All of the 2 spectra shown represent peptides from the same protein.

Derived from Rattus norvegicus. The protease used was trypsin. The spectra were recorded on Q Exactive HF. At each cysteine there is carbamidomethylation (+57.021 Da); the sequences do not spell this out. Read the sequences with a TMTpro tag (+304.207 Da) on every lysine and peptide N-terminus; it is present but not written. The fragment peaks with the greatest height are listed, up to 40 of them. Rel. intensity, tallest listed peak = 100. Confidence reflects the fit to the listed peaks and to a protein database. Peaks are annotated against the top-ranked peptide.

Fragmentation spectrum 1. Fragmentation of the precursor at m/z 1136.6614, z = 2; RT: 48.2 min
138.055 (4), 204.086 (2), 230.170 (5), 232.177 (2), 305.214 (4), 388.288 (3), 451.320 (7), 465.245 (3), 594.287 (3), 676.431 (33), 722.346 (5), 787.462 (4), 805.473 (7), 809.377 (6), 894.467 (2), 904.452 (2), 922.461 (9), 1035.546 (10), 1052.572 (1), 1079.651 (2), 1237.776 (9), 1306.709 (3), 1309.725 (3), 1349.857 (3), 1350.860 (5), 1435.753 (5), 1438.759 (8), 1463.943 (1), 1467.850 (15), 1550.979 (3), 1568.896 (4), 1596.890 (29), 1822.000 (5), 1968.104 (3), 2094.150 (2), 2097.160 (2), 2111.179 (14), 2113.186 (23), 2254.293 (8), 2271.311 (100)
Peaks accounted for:
451.320 → y1 +K
676.431 → y3 +PQ
805.473 → y4 +E
1237.776 → y5 +K
1350.860 → y6 +L
1463.943 → y7 +L
1550.979 → y8 +S
465.245 → b1 +C
594.287 → b2 +E
722.346 → b3 +Q
809.377 → b4 +S
922.461 → b5 +L
1035.546 → b6 +L
1467.850 → b7 +K
1596.890 → b8 +E
1822.000 → b10 +PQ
787.462 → y4-H2O
904.452 → b5-H2O
894.467 → a5
1568.896 → a8
305.214 → cleaved tag
Peptide: CEQSLLKEPQK [confident]

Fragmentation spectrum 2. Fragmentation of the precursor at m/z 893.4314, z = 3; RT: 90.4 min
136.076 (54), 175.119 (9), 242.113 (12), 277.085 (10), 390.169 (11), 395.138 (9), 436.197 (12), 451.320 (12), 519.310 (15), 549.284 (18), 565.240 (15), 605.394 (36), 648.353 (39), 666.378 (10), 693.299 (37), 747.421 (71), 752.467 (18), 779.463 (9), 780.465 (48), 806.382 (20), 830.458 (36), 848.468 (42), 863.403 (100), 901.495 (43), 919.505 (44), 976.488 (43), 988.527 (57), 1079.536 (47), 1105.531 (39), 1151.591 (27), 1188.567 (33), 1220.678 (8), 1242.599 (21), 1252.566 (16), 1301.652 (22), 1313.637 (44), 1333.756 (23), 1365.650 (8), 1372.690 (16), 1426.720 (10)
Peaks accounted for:
175.119 → y1 +R
436.197 → y3 +CT
565.240 → y4 +E
693.299 → y5 +Q
806.382 → y6 +I
863.403 → y7 +G
976.488 → y8 +L
1105.531 → y9 +E
1252.566 → y10 +M[Oxidation]
1365.650 → y11 +L
549.284 → b2 +ED
648.353 → b3 +V
747.421 → b4 +V
848.468 → b5 +T
919.505 → b6 +A
1079.536 → b7 +C
1242.599 → b8 +Y
1313.637 → b9 +A
1426.720 → b10 +L
1188.567 → y10-CH4SO
1301.652 → y11-CH4SO
1372.690 → y12-CH4SO
830.458 → b5-H2O
901.495 → b6-H2O
277.085 → internal M[Oxidation]E
390.169 → internal LM[Oxidation]E
395.138 → internal ACY
136.076 → imm(Y)
Peptide: EDVVTACYALM[Oxidation]ELGIQECTR [confident]

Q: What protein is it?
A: Neurochondrin (Ncdn, O35095).

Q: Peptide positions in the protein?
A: EDVVTACYALMELGIQECTR (331-350), CEQSLLKEPQK (351-361).

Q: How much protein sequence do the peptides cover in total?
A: 31/729 residues (4%).